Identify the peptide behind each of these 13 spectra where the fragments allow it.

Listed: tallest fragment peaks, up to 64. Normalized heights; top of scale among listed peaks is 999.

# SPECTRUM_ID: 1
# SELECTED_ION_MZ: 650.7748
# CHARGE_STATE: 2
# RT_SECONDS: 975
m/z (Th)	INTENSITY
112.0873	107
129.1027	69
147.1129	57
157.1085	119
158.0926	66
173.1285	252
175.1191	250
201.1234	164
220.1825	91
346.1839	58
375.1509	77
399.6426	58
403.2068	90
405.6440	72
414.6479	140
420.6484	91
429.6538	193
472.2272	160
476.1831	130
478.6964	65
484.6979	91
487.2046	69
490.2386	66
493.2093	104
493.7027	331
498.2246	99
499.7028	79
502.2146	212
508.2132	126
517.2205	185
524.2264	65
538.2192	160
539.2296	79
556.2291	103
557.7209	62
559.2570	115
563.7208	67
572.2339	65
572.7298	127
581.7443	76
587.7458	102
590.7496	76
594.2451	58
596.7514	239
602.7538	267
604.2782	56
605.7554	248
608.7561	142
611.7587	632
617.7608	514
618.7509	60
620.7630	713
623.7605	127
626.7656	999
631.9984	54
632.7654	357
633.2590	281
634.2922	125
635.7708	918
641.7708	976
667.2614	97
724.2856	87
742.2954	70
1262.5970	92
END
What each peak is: y1 = 175.1191; y4 = 346.1839; y5 = 403.2068; y6 = 490.2386; y8 = 634.2922; b2 = 201.1234; b5 = 538.2192; b6 = 667.2614; b7 = 724.2856; y1-H2O = 157.1085; y1-NH3 = 158.0926; y6-H2O = 472.2272; y7-H2O = 559.2570; a2 = 173.1285; precursor-H2O 2+ = 641.7708; imm. R-NH3 = 112.0873
Likeliest peptide: SLLEGEGSSGGGGR and a calcium ion in place of two protons (+37.947 Da), position not fixed by the fragments
Confidence in the match: highly likely
Measured neutral mass: 1299.535 Da

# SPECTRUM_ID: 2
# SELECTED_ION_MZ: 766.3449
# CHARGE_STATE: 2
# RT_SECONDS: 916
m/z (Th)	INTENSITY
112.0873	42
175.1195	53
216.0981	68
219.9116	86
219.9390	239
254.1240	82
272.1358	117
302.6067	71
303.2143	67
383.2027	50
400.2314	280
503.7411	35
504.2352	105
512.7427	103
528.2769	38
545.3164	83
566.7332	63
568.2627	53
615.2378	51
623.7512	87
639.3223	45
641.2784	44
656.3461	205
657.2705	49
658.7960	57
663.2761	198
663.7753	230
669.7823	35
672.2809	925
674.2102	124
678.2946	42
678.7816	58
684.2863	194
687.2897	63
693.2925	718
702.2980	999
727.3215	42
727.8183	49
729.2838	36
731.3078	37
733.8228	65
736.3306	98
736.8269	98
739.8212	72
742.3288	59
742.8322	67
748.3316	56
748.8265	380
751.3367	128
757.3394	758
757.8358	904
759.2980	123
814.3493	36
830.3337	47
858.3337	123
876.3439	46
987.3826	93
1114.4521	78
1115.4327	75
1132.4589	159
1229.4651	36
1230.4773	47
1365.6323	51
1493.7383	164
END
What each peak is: y2 = 303.2143; y4 = 545.3164; y10 2+ = 658.7960; b2 = 216.0981; b5 = 674.2102; b7 = 858.3337; b8 = 987.3826; b9 = 1115.4327; b10 = 1229.4651; b11 2+ = 693.2925; y3-NH3 = 400.2314; y5-H2O = 656.3461; y9-H2O 2+ = 568.2627; b11-H2O 2+ = 684.2863; a7 = 830.3337; precursor-H2O 2+ = 757.3394; precursor-NH3 2+ = 757.8358; imm. R-NH3 = 112.0873; b10 isotope = 1230.4773
Likeliest peptide: SQYEQLAEQNRK plus a calcium ion in place of two protons (+37.947 Da), site not determined
Confidence in the match: highly likely
Measured neutral mass: 1530.675 Da

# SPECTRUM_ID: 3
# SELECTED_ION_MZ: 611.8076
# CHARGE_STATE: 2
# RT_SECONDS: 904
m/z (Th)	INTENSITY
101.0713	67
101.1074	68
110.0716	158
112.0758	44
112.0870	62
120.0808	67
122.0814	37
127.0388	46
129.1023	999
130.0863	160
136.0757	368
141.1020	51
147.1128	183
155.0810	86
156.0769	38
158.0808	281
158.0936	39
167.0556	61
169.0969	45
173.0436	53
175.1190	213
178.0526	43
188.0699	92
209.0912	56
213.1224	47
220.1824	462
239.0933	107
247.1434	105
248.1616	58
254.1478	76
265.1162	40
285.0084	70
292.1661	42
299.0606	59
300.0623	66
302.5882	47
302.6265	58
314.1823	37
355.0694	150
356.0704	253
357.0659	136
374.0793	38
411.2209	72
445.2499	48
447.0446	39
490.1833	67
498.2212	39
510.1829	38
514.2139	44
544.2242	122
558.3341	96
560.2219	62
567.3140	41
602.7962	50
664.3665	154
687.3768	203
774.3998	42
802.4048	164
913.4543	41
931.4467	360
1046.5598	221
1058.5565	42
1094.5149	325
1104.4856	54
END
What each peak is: y1 = 175.1190; y3 = 445.2499; y4 = 558.3341; y5 = 687.3768; y6 = 802.4048; y7 = 931.4467; y8 = 1094.5149; b2 = 292.1661; y1-NH3 = 158.0936; y2-NH3 = 314.1823; a1 = 101.1074; precursor-H2O 2+ = 602.7962; imm. R-NH3 = 112.0870; imm. Y = 136.0757
Likeliest peptide: KYEDEINK(+27.99)R
Confidence in the match: highly likely
Error: +1.4 ppm; Share of listed intensity explained: 28%; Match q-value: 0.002; Measured neutral mass: 1221.601 Da; Residues the ladder does not order: N7-K8

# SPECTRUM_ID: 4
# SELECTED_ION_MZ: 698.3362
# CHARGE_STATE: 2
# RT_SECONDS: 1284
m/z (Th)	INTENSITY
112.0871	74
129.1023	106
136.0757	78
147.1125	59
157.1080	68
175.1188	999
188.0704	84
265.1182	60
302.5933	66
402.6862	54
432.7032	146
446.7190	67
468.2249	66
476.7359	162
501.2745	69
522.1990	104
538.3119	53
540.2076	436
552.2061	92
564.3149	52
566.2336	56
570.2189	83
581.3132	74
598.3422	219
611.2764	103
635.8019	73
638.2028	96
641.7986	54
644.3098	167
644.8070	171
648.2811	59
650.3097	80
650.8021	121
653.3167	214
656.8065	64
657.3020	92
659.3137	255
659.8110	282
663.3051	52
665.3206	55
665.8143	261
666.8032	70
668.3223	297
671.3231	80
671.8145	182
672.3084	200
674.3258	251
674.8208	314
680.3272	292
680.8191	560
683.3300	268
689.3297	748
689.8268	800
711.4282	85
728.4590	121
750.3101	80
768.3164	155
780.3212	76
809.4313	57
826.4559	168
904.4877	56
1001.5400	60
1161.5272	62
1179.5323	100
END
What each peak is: no ion series assigned
Likeliest peptide: no peptide assigned
Measured neutral mass: 1394.658 Da

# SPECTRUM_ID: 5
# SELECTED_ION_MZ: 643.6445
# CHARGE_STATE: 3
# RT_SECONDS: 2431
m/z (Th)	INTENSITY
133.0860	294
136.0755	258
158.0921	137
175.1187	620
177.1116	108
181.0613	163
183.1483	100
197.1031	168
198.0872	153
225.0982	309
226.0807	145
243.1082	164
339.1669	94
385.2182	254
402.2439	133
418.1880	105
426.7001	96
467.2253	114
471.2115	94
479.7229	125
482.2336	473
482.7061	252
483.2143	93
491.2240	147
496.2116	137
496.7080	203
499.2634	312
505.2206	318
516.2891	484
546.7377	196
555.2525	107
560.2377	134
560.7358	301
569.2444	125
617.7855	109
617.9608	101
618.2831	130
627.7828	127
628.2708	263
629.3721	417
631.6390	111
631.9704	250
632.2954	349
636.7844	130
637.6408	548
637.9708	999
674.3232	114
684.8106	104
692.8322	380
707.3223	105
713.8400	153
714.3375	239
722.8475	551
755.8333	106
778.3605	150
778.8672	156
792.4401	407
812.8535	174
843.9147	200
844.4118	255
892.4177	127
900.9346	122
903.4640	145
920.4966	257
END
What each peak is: no ion series assigned
Likeliest peptide: no peptide assigned
Measured neutral mass: 1927.912 Da

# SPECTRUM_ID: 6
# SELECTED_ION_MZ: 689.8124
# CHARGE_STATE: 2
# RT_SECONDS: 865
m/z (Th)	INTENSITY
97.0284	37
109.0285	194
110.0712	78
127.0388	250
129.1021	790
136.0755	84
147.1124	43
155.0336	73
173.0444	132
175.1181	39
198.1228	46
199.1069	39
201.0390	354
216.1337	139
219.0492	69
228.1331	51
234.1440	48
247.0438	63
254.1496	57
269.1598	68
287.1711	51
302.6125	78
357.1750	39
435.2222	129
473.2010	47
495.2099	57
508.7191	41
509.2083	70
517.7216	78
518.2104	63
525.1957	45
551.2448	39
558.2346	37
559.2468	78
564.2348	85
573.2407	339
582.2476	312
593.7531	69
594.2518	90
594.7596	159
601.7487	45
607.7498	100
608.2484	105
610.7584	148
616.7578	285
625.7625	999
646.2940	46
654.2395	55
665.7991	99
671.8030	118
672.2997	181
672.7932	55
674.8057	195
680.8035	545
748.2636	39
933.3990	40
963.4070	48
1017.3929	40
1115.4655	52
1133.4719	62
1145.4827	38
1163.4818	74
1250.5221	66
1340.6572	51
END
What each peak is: y1 = 147.1124; y2 = 234.1440; y8 = 963.4070; y10 = 1163.4818; y10 2+ = 582.2476; y11 2+ = 646.2940; b2 = 216.1337; b3 = 287.1711; b6 = 654.2395; b9 2+ = 509.2083; b10 = 1145.4827; b10 2+ = 573.2407; b11 2+ = 616.7578; y1-H2O = 129.1021; y8-H2O 2+ = 473.2010; b2-H2O = 198.1228; b2-NH3 = 199.1069; b3-H2O = 269.1598; b10-H2O 2+ = 564.2348; b11-H2O 2+ = 607.7498; b11-NH3 2+ = 608.2484; precursor-H2O 2+ = 680.8035; imm. Y = 136.0755
Likeliest peptide: SKAEAESLYQSK, carrying a calcium ion in place of two protons (+37.947 Da) at an undetermined site
Confidence in the match: highly likely
Measured neutral mass: 1377.610 Da

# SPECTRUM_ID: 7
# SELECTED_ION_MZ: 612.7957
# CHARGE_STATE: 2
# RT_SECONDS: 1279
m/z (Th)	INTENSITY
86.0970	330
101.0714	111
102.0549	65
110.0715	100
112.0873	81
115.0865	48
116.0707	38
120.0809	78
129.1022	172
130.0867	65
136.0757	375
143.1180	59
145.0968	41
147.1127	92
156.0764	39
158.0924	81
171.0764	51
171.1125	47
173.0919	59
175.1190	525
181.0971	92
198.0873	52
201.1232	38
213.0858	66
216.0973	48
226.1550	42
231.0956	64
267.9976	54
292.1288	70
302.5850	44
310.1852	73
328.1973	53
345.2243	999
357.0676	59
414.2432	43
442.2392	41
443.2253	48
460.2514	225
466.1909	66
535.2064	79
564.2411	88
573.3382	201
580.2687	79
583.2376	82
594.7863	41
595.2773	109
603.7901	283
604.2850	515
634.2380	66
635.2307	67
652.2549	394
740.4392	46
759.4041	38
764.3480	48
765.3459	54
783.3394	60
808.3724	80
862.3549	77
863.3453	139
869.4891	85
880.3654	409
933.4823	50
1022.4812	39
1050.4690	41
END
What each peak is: no ion series assigned
Likeliest peptide: not identified
Measured neutral mass: 1223.577 Da

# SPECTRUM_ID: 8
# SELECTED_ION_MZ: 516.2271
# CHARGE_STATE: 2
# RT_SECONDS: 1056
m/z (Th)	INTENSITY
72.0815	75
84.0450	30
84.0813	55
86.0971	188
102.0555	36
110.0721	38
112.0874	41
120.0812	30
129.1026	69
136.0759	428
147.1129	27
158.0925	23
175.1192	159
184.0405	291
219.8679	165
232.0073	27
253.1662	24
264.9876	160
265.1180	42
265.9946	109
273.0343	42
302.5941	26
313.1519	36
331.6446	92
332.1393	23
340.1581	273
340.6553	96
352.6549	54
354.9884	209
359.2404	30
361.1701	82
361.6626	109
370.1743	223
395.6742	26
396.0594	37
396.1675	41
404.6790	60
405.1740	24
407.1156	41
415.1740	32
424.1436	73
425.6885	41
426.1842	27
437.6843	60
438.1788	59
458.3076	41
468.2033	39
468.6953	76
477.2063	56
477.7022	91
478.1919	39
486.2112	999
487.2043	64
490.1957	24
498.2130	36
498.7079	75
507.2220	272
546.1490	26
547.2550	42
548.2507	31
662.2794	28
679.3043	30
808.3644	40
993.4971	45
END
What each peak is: y1 = 175.1192; y3 = 359.2404; y4 = 458.3076; y5 2+ = 313.1519; y6 2+ = 370.1743; y1-NH3 = 158.0925; y6-H2O 2+ = 361.1701; y6-NH3 2+ = 361.6626; y7-H2O 2+ = 425.6885; y7-NH3 2+ = 426.1842; a2 = 265.1180; precursor-H2O 2+ = 507.2220; imm. V = 72.0815; imm. E-H2O = 84.0450; imm. L/I = 86.0971; imm. E = 102.0555; imm. R-NH3 = 112.0874; imm. Y = 136.0759
Likeliest peptide: YENEVALR, carrying a calcium ion in place of two protons (+37.947 Da) at an undetermined site
Confidence in the match: highly likely
Measured neutral mass: 1030.440 Da

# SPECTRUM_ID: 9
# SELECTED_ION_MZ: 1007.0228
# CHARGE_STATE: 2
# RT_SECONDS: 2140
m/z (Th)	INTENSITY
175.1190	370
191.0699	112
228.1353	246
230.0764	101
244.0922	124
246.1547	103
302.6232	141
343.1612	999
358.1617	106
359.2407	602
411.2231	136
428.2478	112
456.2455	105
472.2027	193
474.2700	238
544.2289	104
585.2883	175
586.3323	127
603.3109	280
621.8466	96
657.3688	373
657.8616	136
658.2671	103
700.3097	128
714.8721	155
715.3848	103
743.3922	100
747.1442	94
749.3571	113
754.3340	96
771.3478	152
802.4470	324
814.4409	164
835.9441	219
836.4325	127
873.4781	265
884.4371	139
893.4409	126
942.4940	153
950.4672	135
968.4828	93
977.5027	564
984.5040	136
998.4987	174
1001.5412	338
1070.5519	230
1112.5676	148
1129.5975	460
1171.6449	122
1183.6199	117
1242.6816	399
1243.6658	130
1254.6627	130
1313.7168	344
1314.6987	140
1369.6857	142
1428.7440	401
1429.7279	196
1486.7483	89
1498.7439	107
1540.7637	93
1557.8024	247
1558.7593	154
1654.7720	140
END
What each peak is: y1 = 175.1190; y2 = 246.1547; y3 = 359.2407; y4 = 474.2700; y5 = 603.3109; y7 = 802.4470; y10 = 1171.6449; y10 2+ = 586.3323; y11 = 1242.6816; y11 2+ = 621.8466; y12 = 1428.7440; y12 2+ = 714.8721; y13 = 1557.8024; y14 2+ = 835.9441; y15 2+ = 893.4409; y16 2+ = 950.4672; b2 = 228.1353; b3 = 343.1612; b4 = 456.2455; b5 = 585.2883; b6 = 771.3478; b14 = 1654.7720; b15 2+ = 884.4371; y13-NH3 = 1540.7637; b6-NH3 = 754.3340; a4 = 428.2478; precursor-NH3 2+ = 998.4987; int(ND) = 230.0764; int(DLE) = 358.1617; int(NDLE) = 472.2027; int(DLEE(+57.02)) = 544.2289
Likeliest peptide: LNDLEE(+57.02)ALQQAKEDLAR
Confidence in the match: highly likely
Error: +6.8 ppm; Share of listed intensity explained: 54%; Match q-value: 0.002; Measured neutral mass: 2012.031 Da; Residues the ladder does not order: L8-Q10, A11-K12

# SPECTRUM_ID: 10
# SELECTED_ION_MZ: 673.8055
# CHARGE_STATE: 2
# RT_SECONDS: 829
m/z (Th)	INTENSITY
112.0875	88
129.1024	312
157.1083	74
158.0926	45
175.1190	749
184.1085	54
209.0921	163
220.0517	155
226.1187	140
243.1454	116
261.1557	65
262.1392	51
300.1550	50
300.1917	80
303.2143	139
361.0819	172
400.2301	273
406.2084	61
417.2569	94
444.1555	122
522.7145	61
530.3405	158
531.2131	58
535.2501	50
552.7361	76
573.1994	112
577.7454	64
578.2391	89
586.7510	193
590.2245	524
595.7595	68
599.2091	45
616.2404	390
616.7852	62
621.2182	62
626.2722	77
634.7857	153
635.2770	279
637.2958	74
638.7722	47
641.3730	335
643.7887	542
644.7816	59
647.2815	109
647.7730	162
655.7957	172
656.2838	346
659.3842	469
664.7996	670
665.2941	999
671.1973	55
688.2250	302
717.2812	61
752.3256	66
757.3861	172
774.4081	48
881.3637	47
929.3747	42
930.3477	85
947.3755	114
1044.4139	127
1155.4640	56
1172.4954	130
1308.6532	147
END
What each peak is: y1 = 175.1190; y2 = 303.2143; y3 = 417.2569; y4 = 530.3405; y5 = 659.3842; y6 = 774.4081; y8 2+ = 552.7361; y9 2+ = 616.7852; b2 = 243.1454; b3 = 406.2084; b4 = 573.1994; b5 = 688.2250; b7 = 930.3477; b9 = 1172.4954; b9 2+ = 586.7510; y1-H2O = 157.1083; y1-NH3 = 158.0926; y3-NH3 = 400.2301; y5-H2O = 641.3730; y6-NH3 = 757.3861; b2-NH3 = 226.1187; b5-NH3 = 671.1973; b9-NH3 = 1155.4640; b9-H2O 2+ = 577.7454; b9-NH3 2+ = 578.2391; precursor-H2O 2+ = 664.7996; precursor-NH3 2+ = 665.2941; imm. R-NH3 = 112.0875
Likeliest peptide: NKYEDEINKR + a calcium ion in place of two protons (+37.947 Da) (site open)
Confidence in the match: highly likely
Measured neutral mass: 1345.596 Da

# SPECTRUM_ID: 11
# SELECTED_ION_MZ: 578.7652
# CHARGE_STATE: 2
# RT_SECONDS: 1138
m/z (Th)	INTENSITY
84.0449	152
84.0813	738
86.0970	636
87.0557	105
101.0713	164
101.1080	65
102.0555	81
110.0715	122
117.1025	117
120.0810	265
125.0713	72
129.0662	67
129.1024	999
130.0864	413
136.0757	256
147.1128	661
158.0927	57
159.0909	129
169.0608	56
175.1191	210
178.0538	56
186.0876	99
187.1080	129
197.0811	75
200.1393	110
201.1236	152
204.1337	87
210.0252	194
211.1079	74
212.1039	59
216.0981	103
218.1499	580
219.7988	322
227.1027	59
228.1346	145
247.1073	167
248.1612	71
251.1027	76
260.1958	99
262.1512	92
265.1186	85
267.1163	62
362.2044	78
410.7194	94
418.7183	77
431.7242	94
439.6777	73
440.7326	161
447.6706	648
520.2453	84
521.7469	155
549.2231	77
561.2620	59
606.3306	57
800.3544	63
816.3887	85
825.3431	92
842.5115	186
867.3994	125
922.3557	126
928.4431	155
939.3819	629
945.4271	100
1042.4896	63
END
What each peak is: y1 = 147.1128; y2 = 218.1499; y8 = 945.4271; y9 = 1042.4896; y9 2+ = 521.7469; b2 = 212.1039; b8 = 939.3819; y1-H2O = 129.1024; y1-NH3 = 130.0864; y2-H2O = 200.1393; y2-NH3 = 201.1236; b8-NH3 = 922.3557; a1 = 87.0557; imm. K-NH3 = 84.0813; imm. K = 101.1080; imm. F = 120.0810
Likeliest peptide: NPENTVFDAK, carrying a sodium ion in place of a proton (+21.982 Da) at an undetermined site
Confidence in the match: less likely
Measured neutral mass: 1155.516 Da

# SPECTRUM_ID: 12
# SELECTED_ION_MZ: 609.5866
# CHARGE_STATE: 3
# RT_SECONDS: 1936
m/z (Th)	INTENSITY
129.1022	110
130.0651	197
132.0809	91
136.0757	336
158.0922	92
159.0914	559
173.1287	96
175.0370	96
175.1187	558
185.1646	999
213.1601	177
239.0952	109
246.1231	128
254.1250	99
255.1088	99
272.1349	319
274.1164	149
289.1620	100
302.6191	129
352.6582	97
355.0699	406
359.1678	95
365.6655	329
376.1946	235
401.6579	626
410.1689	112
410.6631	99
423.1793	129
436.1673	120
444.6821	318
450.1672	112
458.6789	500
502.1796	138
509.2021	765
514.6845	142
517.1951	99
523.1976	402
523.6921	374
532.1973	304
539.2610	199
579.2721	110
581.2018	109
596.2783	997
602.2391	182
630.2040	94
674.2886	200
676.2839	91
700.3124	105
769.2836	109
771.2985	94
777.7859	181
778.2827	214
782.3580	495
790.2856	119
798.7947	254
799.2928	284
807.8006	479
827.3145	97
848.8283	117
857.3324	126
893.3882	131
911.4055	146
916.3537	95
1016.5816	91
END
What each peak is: y1 = 175.1187; y2 = 289.1620; y3 = 376.1946; y4 = 539.2610; y5 = 596.2783; y6 = 782.3580; y7 = 911.4055; y12 2+ = 807.8006; y13 2+ = 857.3324; b2 = 213.1601; b7 = 916.3537; y1-NH3 = 158.0922; y2-NH3 = 272.1349; y3-NH3 = 359.1678; y7-H2O = 893.3882; y9-NH3 2+ = 581.2018; y12-H2O 2+ = 798.7947; y12-NH3 2+ = 799.2928; y13-NH3 2+ = 848.8283; a2 = 185.1646; int(SW-CO) = 246.1231; int(SW) = 274.1164; imm. Y = 136.0757; imm. W = 159.0914
Likeliest peptide: LVSWYDNEWGYSNR and a calcium ion in place of two protons (+37.947 Da), position not fixed by the fragments
Confidence in the match: highly likely
Measured neutral mass: 1825.738 Da

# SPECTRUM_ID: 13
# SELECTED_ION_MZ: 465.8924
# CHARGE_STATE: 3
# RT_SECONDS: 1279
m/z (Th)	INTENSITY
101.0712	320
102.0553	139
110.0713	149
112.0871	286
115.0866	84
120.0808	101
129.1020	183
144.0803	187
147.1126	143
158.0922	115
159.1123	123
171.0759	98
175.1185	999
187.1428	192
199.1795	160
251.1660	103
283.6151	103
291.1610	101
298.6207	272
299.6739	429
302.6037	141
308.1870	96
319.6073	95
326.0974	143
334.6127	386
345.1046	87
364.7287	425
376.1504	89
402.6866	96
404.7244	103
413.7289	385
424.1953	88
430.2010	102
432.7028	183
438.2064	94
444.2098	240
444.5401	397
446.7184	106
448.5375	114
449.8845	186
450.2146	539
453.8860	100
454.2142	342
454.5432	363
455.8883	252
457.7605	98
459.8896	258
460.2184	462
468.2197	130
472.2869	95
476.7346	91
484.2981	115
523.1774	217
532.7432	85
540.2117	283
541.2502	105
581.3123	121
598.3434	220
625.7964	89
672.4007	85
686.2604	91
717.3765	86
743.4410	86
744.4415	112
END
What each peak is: y1 = 175.1185; y4 2+ = 251.1660; y5 2+ = 308.1870; y6 2+ = 364.7287; y8 2+ = 457.7605; y9 2+ = 541.2502; y1-NH3 = 158.0922; y4-NH3 = 484.2981; y5-NH3 = 598.3434; y5-NH3 2+ = 299.6739; y7-NH3 2+ = 413.7289; y9-NH3 2+ = 532.7432; y11-NH3 2+ = 625.7964; a1 = 101.0712; precursor-H2O 3+ = 459.8896; precursor-NH3 3+ = 460.2184; imm. R-NH3 = 112.0871
Likeliest peptide: QSVEADINGLRR with a calcium ion in place of two protons (+37.947 Da); the site is not settled
Confidence in the match: highly likely
Measured neutral mass: 1394.655 Da

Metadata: Sample organism: Plasmodium falciparum 3D7. Saponin-isolated parasites lysed in NP-40 buffer; GFP-Trap immunoprecipitation; SDS elution, short SDS-PAGE stacking, in-gel trypsin digestion; LC-MS/MS on Q Exactive HF with HCD fragmentation. The sample: material: parasite lysate (asexual erythrocytic stages); genotype: PfCullin-1 GFP knock-in; treatment: GFP-Trap immunoprecipitation; time: asynchronous culture; medium: RPMI 1640-albumax with human erythrocytes; extract: GFP-Trap eluate, in-gel tryptic digest. Protease for the digest: trypsin. Tandem mass spectra were obtained on Q Exactive HF by means of HCD fragmentation.